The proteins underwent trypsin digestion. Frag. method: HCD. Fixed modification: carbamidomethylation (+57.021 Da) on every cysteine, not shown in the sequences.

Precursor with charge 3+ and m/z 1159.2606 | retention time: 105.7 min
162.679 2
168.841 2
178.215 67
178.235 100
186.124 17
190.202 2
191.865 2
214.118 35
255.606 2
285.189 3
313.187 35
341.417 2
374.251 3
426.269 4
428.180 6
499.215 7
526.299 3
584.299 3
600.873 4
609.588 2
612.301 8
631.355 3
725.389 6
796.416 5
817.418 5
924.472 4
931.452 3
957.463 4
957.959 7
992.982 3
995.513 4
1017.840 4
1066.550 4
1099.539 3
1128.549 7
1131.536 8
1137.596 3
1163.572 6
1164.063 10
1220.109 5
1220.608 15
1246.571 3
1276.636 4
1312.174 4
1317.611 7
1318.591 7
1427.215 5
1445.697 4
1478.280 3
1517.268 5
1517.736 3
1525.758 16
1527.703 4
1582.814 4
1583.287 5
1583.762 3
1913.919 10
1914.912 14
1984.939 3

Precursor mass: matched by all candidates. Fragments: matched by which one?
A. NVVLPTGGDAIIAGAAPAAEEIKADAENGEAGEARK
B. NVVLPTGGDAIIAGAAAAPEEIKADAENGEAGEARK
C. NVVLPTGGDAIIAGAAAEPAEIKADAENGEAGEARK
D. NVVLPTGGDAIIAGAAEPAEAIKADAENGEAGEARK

Final answer: B, NVVLPTGGDAIIAGAAAAPEEIKADAENGEAGEARK. Matching b and y ions: 18 for A, 22 for B, 20 for C and 18 for D.

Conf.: 0.99
Fragment assignments: a2 186.124 | b2 214.118 | a3 285.189 | b3 313.187 | y3 374.251 | b4 426.269 | int PTGGD 428.180 | int PTGGDA 499.215 | y6 631.355 | y8 817.418 | b10 924.472 | y9 931.452 | y18(2+) 957.463 | y18(2+) isotope 957.959 | y19(2+) 992.982 | y22(2+) 1099.539 | y11 1131.536 | y24(2+) 1163.572 | y24(2+) isotope 1164.063 | y25(2+) 1220.109 | y12 1246.571 | y26(2+) 1276.636 | y27(2+) 1312.174 | y13 1317.611 | y14 1445.697 | y32(2+) 1525.758 | y18 1913.919 | y18 isotope 1914.912 | y19 1984.939